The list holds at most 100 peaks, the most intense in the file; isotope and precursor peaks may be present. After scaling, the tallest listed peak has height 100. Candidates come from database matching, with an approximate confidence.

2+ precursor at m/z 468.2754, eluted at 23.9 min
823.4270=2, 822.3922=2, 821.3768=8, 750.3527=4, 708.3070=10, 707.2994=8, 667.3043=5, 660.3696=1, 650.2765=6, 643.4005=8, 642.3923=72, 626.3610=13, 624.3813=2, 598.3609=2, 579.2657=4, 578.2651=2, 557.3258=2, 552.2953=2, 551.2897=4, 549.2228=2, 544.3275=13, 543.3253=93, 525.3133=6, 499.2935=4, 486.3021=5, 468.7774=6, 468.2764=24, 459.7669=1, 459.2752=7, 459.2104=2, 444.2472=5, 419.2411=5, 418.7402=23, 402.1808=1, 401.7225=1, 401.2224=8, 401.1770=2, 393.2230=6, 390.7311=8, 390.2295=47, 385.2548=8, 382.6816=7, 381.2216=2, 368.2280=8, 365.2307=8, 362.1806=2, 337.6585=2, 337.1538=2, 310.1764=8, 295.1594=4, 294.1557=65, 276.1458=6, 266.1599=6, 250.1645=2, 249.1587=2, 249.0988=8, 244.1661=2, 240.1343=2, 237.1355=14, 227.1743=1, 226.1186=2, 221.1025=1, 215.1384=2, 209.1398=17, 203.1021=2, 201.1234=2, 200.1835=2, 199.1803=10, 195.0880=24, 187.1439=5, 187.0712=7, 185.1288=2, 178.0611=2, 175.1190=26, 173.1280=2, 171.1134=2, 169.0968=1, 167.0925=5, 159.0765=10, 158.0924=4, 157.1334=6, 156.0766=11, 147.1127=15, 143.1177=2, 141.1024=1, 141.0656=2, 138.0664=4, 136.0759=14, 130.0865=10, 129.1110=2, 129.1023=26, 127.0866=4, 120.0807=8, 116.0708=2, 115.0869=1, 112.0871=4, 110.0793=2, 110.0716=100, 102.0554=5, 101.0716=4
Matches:
  VGHVGTPLR [high, 99%]
Mods: none
Error: +1.5 ppm
Matched intensity: 71%
Cleavages seen: 7 of 8
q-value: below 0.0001
From protein: Extracellular matrix organizing protein FRAS1 (FRAS1, Q86XX4)
Location: 3279-3287
Precursor neutral mass: 934.536 Da
Residues the ladder does not order: P7-L8
Ion assignments:
110.0716 → Imm-H
112.0871 → Imm-R-NH3
129.1023 → a2
141.0656 → int. GT-H2O
158.0924 → y1-NH3
159.0765 → int. GT
167.0925 → int. GH-CO
175.1190 → y1
195.0880 → int. GH
209.1398 → int. HV-CO
237.1355 → int. HV
266.1599 → a3
276.1458 → b6²⁺
294.1557 → b3
295.1594 → b3 M+1
365.2307 → a4
368.2280 → y3-NH3
381.2216 → b8²⁺
385.2548 → y3
390.2295 → y7²⁺
390.7311 → y7²⁺ M+1
393.2230 → b4
418.7402 → y8²⁺
419.2411 → y8²⁺ M+1
459.7669 → parent-NH3²⁺
468.2764 → parent²⁺
468.7774 → parent²⁺ M+1
486.3021 → y4
525.3133 → y5-H2O
543.3253 → y5
544.3275 → y5 M+1
551.2897 → b6
552.2953 → b6 M+1
624.3813 → y6-H2O
642.3923 → y6
643.4005 → y6 M+1

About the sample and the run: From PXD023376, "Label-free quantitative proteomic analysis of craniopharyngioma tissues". Organism of origin: Homo sapiens. Proteins were proteolysed with trypsin. Instrument: Q Exactive Plus, HCD.